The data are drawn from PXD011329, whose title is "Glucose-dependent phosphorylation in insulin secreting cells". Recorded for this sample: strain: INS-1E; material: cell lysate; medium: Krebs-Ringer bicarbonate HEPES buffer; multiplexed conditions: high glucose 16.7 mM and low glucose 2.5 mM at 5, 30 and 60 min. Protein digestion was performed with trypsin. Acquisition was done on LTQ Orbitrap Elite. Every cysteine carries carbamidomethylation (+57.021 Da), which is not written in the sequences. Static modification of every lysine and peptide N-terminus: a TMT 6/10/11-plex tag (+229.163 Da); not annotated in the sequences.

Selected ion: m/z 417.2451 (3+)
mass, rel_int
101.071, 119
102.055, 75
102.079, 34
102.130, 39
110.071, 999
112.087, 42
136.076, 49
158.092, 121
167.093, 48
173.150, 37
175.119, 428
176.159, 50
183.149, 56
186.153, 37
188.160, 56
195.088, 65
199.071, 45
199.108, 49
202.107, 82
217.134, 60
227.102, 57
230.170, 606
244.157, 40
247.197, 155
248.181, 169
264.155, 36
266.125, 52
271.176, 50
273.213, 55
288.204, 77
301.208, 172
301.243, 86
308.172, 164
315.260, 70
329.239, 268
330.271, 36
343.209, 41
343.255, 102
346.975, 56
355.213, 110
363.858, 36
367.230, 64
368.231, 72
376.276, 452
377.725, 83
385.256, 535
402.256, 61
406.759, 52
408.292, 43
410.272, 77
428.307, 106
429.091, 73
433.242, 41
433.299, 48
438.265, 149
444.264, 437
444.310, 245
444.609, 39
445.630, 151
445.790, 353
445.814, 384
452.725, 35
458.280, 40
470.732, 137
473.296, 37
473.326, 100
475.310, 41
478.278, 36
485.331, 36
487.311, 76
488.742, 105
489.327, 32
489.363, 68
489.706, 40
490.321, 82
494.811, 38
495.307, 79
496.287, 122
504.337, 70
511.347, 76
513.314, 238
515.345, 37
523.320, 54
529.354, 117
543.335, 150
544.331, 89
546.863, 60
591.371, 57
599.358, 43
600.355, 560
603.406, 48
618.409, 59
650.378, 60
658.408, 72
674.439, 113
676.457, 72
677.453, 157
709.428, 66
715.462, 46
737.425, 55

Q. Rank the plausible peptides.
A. VDVGHQPLR (firm, 99%)

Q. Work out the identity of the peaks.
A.
175.119	y(1)
288.204	y(2)
385.256	y(3)
513.314	y(4)
650.378	y(5)
329.239	b(1)
444.264	b(2)
543.335	b(3)
600.355	b(4)
433.242	b(6)(2+)
158.092	y(1)-17
271.176	y(2)-17
368.231	y(3)-17
495.307	y(4)-18
496.287	y(4)-17
301.243	a(1)
515.345	a(3)
101.071	Imm-Q
110.071	Imm-H
112.087	Imm-R-17
230.170	cleaved tag

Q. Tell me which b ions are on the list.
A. b1, b2, b3, b4 and b6.

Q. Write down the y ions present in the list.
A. y1, y2, y3, y4 and y5.

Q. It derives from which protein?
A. Extended synaptotagmin 2 (Esyt2, A0ABK0L8J3), residues 164 to 172.